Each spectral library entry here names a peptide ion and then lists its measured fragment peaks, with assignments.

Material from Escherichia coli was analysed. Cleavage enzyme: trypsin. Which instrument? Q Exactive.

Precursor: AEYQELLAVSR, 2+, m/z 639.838
97.364 43
101.071 98 imm. Q
102.055 285 imm. E
109.049 35
110.072 27
120.081 51
129.102 116
130.087 32
136.076 880 imm. Y
147.113 52
155.081 43
157.133 999
173.092 296 a2
175.119 146 y1
181.097 155
185.128 603
187.071 31
187.107 29
199.181 30
201.087 307 b2
201.123 88
203.102 111
213.087 112
215.138 90
218.150 53
229.118 96
231.098 114
235.108 38
243.135 35
262.151 49 y2
275.102 29
276.065 38
286.139 46
292.129 153
298.212 37
326.172 39
331.235 45
348.119 30
359.120 33
361.218 94 y3
372.200 39
397.208 42
421.171 49 EYQ internal
432.257 236 y4
501.241 144
543.315 213
545.341 244 y5
614.325 144
658.420 265 y6
685.360 189
706.369 103
787.464 298 y7
789.449 37
790.438 47
798.441 100
866.405 92
898.500 42 y8-NH3
915.530 148 y8
916.519 34
921.480 30
927.480 118
981.437 273
1078.581 136 y9
1094.503 82
Confidence in the match: 0.99

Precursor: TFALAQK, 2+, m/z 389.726
56.050 74
69.195 12
70.066 341
72.081 72
74.061 270 a1
84.045 102 imm. Q-NH3
84.081 103 imm. K-NH3
86.097 280 imm. L/I
87.056 18
88.040 61
89.071 16
101.071 231 imm. Q
104.053 47
110.071 22
120.081 334 imm. F
129.102 160 y1-H2O
130.086 63 y1-NH3
136.075 27
147.113 142 y1
157.096 22
157.133 60 AL-CO internal
158.095 19
169.134 32
175.119 76
176.107 53
177.102 48
185.056 16
185.128 115 AL internal
191.118 34 FA-CO internal
200.103 59 AQ internal
200.139 20
203.118 32
217.137 16
218.150 61
219.113 34 FA internal
221.128 999 a2
230.077 37
240.134 27
249.123 154 b2
256.166 47 ALA internal
257.160 59 y2-H2O
258.143 100 y2-NH3
273.192 44
275.171 87 y2
298.138 21
311.172 20
313.185 18 LAQ internal
320.159 23 b3
322.154 19
329.180 21 y3-NH3
346.208 152 y3
371.240 23
384.223 22 ALAQ internal
459.292 70 y4
530.329 244 y5
677.396 29 y6
Confidence in the match: 0.99

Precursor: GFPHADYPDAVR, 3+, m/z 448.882
97.370 33
103.054 17
110.071 783 imm. H
112.087 26 imm. R-NH3
115.087 21
116.071 24
120.081 999 imm. F
129.102 105
130.086 24
136.075 360 imm. Y
138.066 156
143.118 29
147.113 22
158.092 44 y1-NH3
159.076 17 AD-CO internal
166.061 195
169.133 47
175.119 355 y1
177.086 24
177.102 753 a2
178.134 130
185.092 19 PD-CO internal
187.071 24 AD internal
199.109 17
205.098 75 b2
206.129 42
207.127 87
209.103 65 HA internal
213.087 46 PD internal
217.134 19
223.155 837
227.102 20
235.119 448 PH internal
240.133 20
251.150 577
257.161 26 y2-NH3
262.154 16
274.186 24 y2
279.156 24 y5++
284.124 22 PDA internal
295.144 66
306.157 28 PHA internal
324.129 48 HAD internal
345.224 305 y3
402.213 75
419.240 160
421.182 192 PHAD internal
438.206 26
460.251 315 y4
477.243 23
557.304 252 y5
584.244 20 PHADY internal
625.273 51 b6
628.306 16
641.264 26
645.335 663
720.366 96 y6
758.410 44
759.430 18
788.338 20 b7
789.332 17
826.441 23
835.392 58 y7
906.422 105 y8
Confidence in the match: 0.99

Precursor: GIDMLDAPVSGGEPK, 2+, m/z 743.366
104.053 63 imm. M
143.118 253 a2
171.113 100 b2
171.149 191
175.119 53
199.144 62
199.180 737
227.175 999
244.165 62 y2
247.074 56
286.140 382 b3
311.810 58
326.244 482
632.334 96
731.396 161
770.397 283 y8
841.437 95 y9
860.436 103
956.466 256 y10
975.471 202
1062.502 479
1069.539 195 y11
1161.571 398
1260.615 269
Confidence in the match: 0.99